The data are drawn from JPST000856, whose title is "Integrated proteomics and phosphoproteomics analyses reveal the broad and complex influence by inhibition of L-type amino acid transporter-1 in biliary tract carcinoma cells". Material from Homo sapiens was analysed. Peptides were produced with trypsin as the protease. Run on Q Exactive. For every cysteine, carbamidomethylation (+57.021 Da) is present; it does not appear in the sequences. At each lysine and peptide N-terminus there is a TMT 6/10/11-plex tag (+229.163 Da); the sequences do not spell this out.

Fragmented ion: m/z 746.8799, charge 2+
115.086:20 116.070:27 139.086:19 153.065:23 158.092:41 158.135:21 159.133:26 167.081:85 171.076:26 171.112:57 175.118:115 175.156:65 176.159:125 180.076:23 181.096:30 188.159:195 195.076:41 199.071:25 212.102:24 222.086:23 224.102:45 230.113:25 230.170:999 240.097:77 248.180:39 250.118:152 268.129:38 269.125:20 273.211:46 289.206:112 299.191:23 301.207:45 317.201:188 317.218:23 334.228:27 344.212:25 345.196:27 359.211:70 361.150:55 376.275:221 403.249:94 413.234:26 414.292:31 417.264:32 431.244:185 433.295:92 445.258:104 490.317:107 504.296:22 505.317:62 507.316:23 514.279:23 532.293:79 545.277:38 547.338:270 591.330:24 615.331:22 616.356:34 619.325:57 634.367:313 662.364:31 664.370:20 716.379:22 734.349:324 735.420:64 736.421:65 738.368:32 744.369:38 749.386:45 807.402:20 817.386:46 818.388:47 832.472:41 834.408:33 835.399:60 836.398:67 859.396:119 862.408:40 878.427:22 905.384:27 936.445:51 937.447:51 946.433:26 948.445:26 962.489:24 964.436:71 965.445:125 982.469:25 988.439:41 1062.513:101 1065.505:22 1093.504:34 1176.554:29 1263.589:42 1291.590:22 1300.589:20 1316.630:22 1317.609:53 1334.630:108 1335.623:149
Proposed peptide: SNPSEN(+0.98)EEK
Certainty: very strong
Mods: deamidation on N6 | Elemental formula: C56[13C]8H103N13[15N]2O25 | Calculated monoisotopic mass: 1491.7459 Da | Share of listed intensity explained: 33% | Organism: Homo sapiens | Measured neutral mass: 1491.745 Da
What each peak is:
230.170 tag ion
376.275 y1
317.201 b1
431.244 b2
859.396 b6
289.206 a1
1062.513 y7
403.249 a2
505.317 y2
749.386 y4
988.439 b7
744.369 b5
738.368 parent-NH3++
1176.554 y8
413.234 b2-H2O
878.427 y5
615.331 b4
716.379 a5